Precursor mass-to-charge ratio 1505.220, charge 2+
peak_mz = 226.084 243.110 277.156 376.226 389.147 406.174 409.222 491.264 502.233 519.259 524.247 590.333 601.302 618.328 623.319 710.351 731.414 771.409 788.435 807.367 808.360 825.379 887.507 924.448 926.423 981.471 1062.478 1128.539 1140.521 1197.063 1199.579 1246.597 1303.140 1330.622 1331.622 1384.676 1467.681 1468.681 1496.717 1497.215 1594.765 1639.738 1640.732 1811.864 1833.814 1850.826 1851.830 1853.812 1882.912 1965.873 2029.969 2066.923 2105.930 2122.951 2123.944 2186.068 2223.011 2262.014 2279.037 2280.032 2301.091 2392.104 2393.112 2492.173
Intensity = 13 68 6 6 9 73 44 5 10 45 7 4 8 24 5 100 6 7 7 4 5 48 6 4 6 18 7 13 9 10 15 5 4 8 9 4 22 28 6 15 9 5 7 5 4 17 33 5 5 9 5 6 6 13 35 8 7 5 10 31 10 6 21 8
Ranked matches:
1. NQYLVLGVGTNPNGDHMAFGVN[Deamidated]SVDSFR (prob. 99%)
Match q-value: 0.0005; Neutral mass: 3008.425 Da
Ion assignments: y6 at 710.35, b3 at 406.17, b2 at 243.11, y7 at 825.38, b4 at 519.26, y3 at 409.22, y17 iso1 at 1851.83, y13 iso1 at 1468.68, b5 at 618.33, y13 at 1467.68, y9 at 981.47, y17 at 1850.83, precursor-NH3++ iso1 at 1497.22, y11 at 1199.58, b2-NH3 at 226.08, y10 at 1128.54, y20 at 2122.95, b4-NH3 at 502.23, y22 at 2279.04, b3-NH3 at 389.15, y12 iso1 at 1331.62, b5-NH3 at 601.30, y12 at 1330.62, b7 at 788.44, y15 iso1 at 1640.73, b7-NH3 at 771.41, y4 at 524.25, precursor-NH3++ at 1496.72, b6 at 731.41, b8 at 887.51, internal-YL at 277.16, y23 at 2392.10, y20-NH3 at 2105.93, internal-YLV at 376.23, y15 at 1639.74, y22-NH3 at 2262.01, y7-NH3 at 808.36, y5 at 623.32, a4 at 491.26, y7-H2O at 807.37, y17-NH3 at 1833.81, y8 at 924.45, a5 at 590.33

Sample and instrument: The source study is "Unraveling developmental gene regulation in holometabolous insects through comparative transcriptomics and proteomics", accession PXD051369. Sample origin: Bombyx mori. Sample details: material: whole animal; time: egg, freshly laid (white); stage: egg. The peptides result from digestion with trypsin. Spectra were acquired by HCD fragmentation; the instrument was Orbitrap Exploris 480.